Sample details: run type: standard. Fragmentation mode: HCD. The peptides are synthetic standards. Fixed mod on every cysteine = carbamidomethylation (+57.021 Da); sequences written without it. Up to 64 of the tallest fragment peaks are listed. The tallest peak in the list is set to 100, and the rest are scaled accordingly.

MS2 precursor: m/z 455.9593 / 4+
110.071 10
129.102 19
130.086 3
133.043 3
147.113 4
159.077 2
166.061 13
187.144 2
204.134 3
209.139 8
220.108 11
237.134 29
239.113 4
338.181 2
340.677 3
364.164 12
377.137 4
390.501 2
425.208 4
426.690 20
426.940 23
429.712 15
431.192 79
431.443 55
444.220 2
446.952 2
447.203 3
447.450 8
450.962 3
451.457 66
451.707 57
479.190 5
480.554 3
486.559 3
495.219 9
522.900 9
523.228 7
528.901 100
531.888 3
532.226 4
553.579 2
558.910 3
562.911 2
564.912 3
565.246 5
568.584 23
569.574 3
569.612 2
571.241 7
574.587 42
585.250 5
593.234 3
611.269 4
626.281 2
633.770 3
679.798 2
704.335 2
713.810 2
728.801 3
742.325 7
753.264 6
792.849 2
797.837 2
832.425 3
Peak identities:
  110.071 imm. H
  129.102 y1-H2O
  130.086 y1-NH3
  133.043 imm. C(cam)
  147.113 y1
  159.077 TG internal
  204.134 y2
  209.139 a2
  237.134 b2
  239.113 HT internal
  338.181 b3
  340.677 b6++
  364.164 y3
  377.137 y6++
  431.192 y14++++
  431.443 y14++++ M+1
  444.220 TGER internal
  451.457 parent-H2O++++
  451.707 parent-NH3++++
  479.190 y4
  486.559 b12+++
  495.219 y12+++
  528.901 y13+++
  558.910 b14+++
  571.241 y9++
  574.587 y14+++
  593.234 y5
  713.810 y11++
  742.325 y12++
  753.264 y6
  792.849 y13++
Likeliest peptide: VHTGERPYKCNDCGK
Confidence: firm, 99%
Formula: C74H117N25O25S2; Monoisotopic mass: 1819.8094 Da; Matched intensity: 74%; Order not fixed by the main ion series: E5-R6, P7-K9